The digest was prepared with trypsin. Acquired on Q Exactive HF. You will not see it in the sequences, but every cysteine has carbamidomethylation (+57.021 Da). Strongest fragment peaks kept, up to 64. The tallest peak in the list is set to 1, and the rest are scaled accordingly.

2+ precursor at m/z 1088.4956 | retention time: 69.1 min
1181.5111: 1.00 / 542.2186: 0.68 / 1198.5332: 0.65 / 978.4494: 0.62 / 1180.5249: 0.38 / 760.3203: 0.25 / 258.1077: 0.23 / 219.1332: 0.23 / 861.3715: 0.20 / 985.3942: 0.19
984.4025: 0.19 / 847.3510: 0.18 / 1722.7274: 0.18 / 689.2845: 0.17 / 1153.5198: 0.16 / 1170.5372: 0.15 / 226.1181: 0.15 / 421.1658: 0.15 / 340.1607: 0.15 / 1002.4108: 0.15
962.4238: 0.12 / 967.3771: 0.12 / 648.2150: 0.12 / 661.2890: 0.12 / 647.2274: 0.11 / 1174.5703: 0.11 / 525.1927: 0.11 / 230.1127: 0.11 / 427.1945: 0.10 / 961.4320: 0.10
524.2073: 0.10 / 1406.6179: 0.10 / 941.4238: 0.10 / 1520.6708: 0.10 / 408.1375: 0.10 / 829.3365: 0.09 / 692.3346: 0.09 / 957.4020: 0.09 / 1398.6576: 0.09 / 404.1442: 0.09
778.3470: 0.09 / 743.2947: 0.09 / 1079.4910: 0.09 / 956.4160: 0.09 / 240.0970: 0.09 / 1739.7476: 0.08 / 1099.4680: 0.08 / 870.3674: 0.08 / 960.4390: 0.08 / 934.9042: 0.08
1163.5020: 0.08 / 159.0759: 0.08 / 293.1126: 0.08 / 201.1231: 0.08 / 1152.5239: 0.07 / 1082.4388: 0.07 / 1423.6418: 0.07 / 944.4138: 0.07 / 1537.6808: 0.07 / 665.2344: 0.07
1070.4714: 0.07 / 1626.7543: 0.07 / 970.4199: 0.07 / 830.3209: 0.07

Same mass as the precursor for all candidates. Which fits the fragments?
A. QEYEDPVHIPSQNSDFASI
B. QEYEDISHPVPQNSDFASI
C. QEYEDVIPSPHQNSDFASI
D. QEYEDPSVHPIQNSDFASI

Answer: B, QEYEDISHPVPQNSDFASI. Match counts for b and y ions: 10 for A, 15 for B, 9 for C and 9 for D.

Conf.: 0.99
Labelled peaks:
- b10-NH3+, 1181.5111
- int. PQNSD, 542.2186
- b10+, 1198.5332
- y9+, 978.4494
- b10-H2O+, 1180.5249
- b6-H2O+, 760.3203
- b2+, 258.1077
- y2+, 219.1332
- b15-H2O++, 861.3715
- b8-NH3+, 985.3942
- b8-H2O+, 984.4025
- b7-H2O+, 847.3510
- b15-NH3+, 1722.7274
- int. PQNSDF, 689.2845
- a10+, 1170.5372
- int. PQ, 226.1181
- b3+, 421.1658
- int. PQN, 340.1607
- b8+, 1002.4108
- b5-NH3+, 648.2150
- b5-H2O+, 647.2274
- y11+, 1174.5703
- a2+, 230.1127
- int. PQNS, 427.1945
- y9-NH3+, 961.4320
- b12-NH3+, 1406.6179
- b13-NH3+, 1520.6708
- int. YED, 408.1375
- y13+, 1398.6576
- b3-NH3+, 404.1442
- precursor-H2O++, 1079.4910
- b2-H2O+, 240.0970
- b15+, 1739.7476
- b9+, 1099.4680
- b15++, 870.3674
- y9-H2O+, 960.4390
- b16-H2O++, 934.9042
- int. AS, 159.0759
- int. EY, 293.1126
- y2-H2O+, 201.1231
- b9-NH3+, 1082.4388
- b12+, 1423.6418
- b13+, 1537.6808
- b5+, 665.2344
- y15+, 1626.7543
- b17-H2O++, 970.4199